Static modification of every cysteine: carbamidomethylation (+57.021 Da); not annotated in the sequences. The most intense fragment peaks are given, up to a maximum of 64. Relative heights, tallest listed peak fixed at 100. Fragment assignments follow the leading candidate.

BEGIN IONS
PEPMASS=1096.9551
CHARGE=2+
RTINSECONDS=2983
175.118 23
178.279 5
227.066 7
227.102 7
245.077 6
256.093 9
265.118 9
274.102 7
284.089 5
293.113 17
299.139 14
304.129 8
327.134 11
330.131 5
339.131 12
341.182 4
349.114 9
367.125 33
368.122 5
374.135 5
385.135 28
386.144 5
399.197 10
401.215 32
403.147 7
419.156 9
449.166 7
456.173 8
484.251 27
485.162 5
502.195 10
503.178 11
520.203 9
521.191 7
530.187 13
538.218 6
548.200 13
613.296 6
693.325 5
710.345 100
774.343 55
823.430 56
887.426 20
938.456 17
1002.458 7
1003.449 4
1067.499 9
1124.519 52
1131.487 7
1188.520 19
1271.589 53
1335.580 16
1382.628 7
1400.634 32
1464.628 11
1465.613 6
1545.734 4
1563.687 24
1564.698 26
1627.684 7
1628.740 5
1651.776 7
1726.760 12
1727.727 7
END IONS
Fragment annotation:
| m/z | ion |
|---|---|
| 175.118 | y1 |
| 401.215 | y3 |
| 774.343 | y6 |
| 887.426 | y7 |
| 1002.458 | y8 |
| 1131.487 | y9 |
| 1188.520 | y10 |
| 1335.580 | y11 |
| 1464.628 | y12 |
| 1627.684 | y13 |
| 245.077 | b2 |
| 403.147 | b4 |
| 484.251 | y4-CH4SO |
| 613.296 | y5-CH4SO |
| 710.345 | y6-CH4SO |
| 823.430 | y7-CH4SO |
| 938.456 | y8-CH4SO |
| 1067.499 | y9-CH4SO |
| 1124.519 | y10-CH4SO |
| 1271.589 | y11-CH4SO |
| 1400.634 | y12-CH4SO |
| 1563.687 | y13-CH4SO |
| 1726.760 | y14-CH4SO |
| 227.066 | b2-H2O |
| 284.089 | b3-H2O |
| 385.135 | b4-H2O |
| 548.200 | b5-H2O |
| 274.102 | a3 |
| 374.135 | int(PEM(ox)) |
| 449.166 | int(FGED) |
| 456.173 | int(YYE) |
| 503.178 | int(EM(ox)PE) |
| 1564.698 | y13-CH4SO isotope |
Candidates: {"EDGTYYEFGEDIPEM(ox)PER": 0.99}
Mods: oxidation on M15; Calculated mass: 2191.8892 Da; Mass error: +2.9 ppm; Cleavages seen: 12 of 17; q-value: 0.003; Measured neutral mass: 2191.896 Da

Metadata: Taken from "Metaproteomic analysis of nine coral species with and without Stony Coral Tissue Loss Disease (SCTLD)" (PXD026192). Sample details: organism: Meandrina meandrites; material: coral nubbin (tissue with skeleton). Proteins were subjected to digestion with trypsin. The data come from Orbitrap Fusion Lumos.